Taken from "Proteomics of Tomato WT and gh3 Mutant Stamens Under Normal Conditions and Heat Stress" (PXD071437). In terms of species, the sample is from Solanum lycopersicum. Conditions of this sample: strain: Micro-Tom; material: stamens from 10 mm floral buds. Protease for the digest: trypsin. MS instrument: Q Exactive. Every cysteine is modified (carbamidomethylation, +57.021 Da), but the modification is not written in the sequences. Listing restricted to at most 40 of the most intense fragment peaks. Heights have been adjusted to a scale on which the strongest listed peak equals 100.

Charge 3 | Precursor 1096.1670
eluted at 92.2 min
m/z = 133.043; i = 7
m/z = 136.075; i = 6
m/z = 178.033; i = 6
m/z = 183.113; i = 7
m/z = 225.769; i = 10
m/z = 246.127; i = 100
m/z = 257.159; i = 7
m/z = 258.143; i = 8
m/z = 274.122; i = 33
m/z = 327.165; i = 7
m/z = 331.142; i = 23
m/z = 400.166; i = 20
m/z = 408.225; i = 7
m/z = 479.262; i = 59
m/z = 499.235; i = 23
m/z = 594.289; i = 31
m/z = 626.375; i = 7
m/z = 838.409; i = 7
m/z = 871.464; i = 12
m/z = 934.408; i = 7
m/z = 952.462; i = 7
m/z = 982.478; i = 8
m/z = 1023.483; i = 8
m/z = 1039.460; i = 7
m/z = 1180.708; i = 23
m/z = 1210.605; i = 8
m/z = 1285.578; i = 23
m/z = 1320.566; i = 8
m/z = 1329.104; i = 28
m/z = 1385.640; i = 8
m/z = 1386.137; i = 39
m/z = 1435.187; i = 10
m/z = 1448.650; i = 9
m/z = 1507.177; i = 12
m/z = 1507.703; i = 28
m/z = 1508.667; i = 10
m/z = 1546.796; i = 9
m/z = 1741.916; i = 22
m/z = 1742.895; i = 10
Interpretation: CIGSVLSGGGSRPFENAESGDWANMIDGFQK
Assignment confidence: probable
Elemental formula: C140H212N40O48S2
Organism: Solanum lycopersicum
Observed mass: 3285.479 Da
Explained peaks: 479.262 y4, 594.289 y5, 838.409 y7, 952.462 y8, 1023.483 y9, 1285.578 y24^2, 1329.104 y25^2, 1385.640 y26^2, 1435.187 y27^2, 1507.177 y29^2, 274.122 b2, 331.142 b3, 1039.460 b21^2, 257.159 y2-H2O, 258.143 y2-NH3, 1320.566 y25-NH3^2, 400.166 b4-H2O, 499.235 b5-H2O, 1210.605 b13-H2O, 133.043 a1, 246.127 a2